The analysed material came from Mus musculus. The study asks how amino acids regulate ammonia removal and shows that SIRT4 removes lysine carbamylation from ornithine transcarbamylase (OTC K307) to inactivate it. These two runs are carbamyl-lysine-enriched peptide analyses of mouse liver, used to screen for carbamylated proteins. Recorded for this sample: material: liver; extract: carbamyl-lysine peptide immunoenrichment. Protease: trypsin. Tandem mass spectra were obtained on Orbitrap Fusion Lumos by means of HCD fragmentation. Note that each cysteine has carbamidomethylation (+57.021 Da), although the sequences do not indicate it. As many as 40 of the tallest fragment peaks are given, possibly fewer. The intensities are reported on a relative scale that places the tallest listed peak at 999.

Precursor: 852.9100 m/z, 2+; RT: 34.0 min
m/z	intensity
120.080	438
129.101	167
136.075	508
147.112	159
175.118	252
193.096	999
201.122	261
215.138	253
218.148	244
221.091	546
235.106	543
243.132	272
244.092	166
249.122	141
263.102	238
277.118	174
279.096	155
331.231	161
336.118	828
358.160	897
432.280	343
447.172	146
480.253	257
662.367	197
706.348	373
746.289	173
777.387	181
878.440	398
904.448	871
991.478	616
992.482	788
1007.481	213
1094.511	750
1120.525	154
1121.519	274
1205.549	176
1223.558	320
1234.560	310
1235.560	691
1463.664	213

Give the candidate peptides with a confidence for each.
LEDINESPTPEGFTR, probability 0.99

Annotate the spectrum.
175.118,y1
480.253,y4
706.348,y6
904.448,y8
991.478,y9
1120.525,y10
1234.560,y11
243.132,b2
358.160,b3
215.138,a2
120.080,imm. F

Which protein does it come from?
Cytochrome P450 2A12 (Cyp2a12, P56593), residues 466 to 480.

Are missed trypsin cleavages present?
None.

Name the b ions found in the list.
b2 and b3.

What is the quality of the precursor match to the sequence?
Referenced to the computed m/z of 852.9074, the error is +3.1 ppm.